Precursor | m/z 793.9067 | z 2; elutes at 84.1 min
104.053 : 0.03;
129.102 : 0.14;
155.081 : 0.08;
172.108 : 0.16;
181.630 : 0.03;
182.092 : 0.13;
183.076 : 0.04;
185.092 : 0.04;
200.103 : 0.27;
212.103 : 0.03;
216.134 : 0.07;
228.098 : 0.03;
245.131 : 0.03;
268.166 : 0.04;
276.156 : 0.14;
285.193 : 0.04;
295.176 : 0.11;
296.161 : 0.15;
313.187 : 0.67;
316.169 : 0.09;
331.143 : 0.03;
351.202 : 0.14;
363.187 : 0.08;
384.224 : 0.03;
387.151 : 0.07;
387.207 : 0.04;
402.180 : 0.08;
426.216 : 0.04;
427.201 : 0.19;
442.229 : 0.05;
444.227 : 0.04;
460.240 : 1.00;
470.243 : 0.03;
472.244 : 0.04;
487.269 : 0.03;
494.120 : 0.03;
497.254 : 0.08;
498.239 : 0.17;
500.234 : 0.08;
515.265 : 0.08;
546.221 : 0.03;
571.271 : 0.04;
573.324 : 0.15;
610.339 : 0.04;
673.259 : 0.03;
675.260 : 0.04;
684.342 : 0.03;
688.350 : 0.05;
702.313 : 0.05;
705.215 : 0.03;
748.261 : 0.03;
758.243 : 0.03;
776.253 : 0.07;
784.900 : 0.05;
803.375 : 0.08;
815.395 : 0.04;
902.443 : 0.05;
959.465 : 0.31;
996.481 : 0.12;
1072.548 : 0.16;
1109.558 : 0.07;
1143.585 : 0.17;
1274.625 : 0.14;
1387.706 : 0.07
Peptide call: QAIMAIGVDDIPSKE
P(correct): 99%
Modified residues: none | Elemental formula: C68H115N17O24S | Calculated mass: 1585.8022 Da | Mass error: -2.1 ppm | Share of listed intensity explained: 81% | Cleavages seen: 12 of 14 | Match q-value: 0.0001
Peaks accounted for:
ion	m/z
immonium M	104.05
a2	172.11
b2-H2O	182.09
b2-NH3	183.08
int PS	185.09
b2	200.10
int SK	216.13
int IM	245.13
y2	276.16
a3	285.19
b3-H2O	295.18
b3-NH3	296.16
b3	313.19
int AIM	316.17
y3	363.19
int GVDD	387.15
int AIMA	387.21
b4-H2O	426.22
b4-NH3	427.20
y4-H2O	442.23
b4	444.23
y4	460.24
a5	487.27
b5-H2O	497.25
b5-NH3	498.24
b5	515.27
y5	573.32
b6-H2O	610.34
y6	688.35
parent-H2O^2	784.90
y7	803.38
y8	902.44
y9	959.47
b10-H2O	996.48
y10	1072.55
b11-H2O	1109.56
y11	1143.59
y12	1274.63
y13	1387.71

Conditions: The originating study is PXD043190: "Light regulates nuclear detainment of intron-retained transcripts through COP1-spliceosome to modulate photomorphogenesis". The sample analysed here came from Arabidopsis thaliana. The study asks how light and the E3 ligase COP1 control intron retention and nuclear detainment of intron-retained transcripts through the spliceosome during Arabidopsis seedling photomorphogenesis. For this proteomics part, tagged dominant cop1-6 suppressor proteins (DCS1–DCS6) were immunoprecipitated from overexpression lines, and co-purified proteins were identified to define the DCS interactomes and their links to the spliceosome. Sample details: genotype: DCS3 overexpression (HA tag); treatment: immunoprecipitation bait DCS3 (HA tag). Protein digestion was performed with trypsin. These are HCD spectra acquired on Orbitrap Fusion.